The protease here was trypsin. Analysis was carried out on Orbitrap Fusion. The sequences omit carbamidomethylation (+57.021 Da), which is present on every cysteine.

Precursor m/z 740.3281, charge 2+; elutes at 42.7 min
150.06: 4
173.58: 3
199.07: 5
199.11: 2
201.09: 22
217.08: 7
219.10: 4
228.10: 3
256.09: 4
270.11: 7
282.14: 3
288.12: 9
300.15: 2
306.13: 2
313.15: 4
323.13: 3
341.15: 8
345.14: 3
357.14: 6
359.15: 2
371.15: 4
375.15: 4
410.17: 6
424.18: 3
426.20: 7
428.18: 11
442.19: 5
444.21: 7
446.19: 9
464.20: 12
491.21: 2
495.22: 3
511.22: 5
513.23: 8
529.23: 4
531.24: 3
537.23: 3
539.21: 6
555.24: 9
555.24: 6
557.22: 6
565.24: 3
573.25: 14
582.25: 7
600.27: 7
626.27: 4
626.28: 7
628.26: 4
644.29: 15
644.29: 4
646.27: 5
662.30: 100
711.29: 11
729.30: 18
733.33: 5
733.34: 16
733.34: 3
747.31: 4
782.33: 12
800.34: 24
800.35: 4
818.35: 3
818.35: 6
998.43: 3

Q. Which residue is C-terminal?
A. Alanine, written A.

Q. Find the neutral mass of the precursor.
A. Mass (neutral) 1478.642 Da, computed as (m/z − 1.00728) × 2.

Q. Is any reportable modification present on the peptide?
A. No, none.

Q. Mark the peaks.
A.
219.10,y2 +EA
306.13,y3 +S
464.20,y5 +TG
565.24,y6 +T
662.30,y7 +P
733.34,y8 +A
201.09,b2 +EA
288.12,b3 +S
359.15,b4 +A
446.19,b5 +S
646.27,b7 +EA
747.31,b8 +T
818.35,b9 +A
345.14,y4-18
644.29,y7-18
270.11,b3-18
341.15,b4-18
428.18,b5-18
557.22,b6-18
628.26,b7-18
729.30,b8-18
800.34,b9-18
998.43,b11-18
199.07,SE-18 internal
199.11,PT internal
217.08,SE internal
282.14,PTT-18 internal
300.15,PTT internal
375.15,SASE internal
444.21,PTTGS internal
573.25,PTTGSE internal

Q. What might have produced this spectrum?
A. EASASEATAPTTGSEA - very strong, 99%

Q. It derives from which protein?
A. Small ribosomal subunit protein uS3 (rpsC, A0A0V8RY36), residues 254 to 269.

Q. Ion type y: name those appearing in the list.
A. y2, y3, y5, y6, y7 and y8.